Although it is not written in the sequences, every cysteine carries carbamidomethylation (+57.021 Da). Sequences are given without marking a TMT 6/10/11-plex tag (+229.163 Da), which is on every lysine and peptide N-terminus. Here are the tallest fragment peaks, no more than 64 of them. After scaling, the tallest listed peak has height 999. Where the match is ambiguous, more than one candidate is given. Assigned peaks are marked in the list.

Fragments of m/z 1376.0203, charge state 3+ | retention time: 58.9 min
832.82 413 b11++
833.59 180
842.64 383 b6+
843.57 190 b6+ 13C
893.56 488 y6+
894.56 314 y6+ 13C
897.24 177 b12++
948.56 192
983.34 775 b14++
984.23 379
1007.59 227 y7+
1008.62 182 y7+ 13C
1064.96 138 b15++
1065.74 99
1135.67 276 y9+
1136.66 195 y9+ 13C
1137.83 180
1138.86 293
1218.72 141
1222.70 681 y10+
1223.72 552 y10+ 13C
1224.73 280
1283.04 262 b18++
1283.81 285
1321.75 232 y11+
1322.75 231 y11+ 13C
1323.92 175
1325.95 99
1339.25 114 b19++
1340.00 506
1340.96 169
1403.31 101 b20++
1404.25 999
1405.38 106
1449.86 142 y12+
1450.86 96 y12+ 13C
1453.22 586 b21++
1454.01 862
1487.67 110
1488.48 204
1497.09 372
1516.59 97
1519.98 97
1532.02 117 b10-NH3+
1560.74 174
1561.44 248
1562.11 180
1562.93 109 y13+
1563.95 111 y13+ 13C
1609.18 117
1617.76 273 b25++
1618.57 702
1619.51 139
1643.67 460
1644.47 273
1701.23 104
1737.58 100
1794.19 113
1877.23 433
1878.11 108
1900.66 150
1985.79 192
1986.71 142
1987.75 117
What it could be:
1) VLTLAN[Deamidated]FTTKDEGDYFCELQVSGANPMSSN[Deamidated]K [fair, 75%]
2) VLTLAN[Deamidated]FTTKDEGDYFCELQVSGAN[Deamidated]PMSSNK [speculative, 10%]
3) something unlisted [speculative, 15%]
Measured neutral mass: 4125.039 Da

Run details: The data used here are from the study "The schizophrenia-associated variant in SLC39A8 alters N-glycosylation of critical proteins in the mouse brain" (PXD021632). Proteins were digested with trypsin. The instrument in this experiment was Orbitrap Fusion Lumos; ions were fragmented by CID. MS2 resolution: low (0.5 m/z tolerance).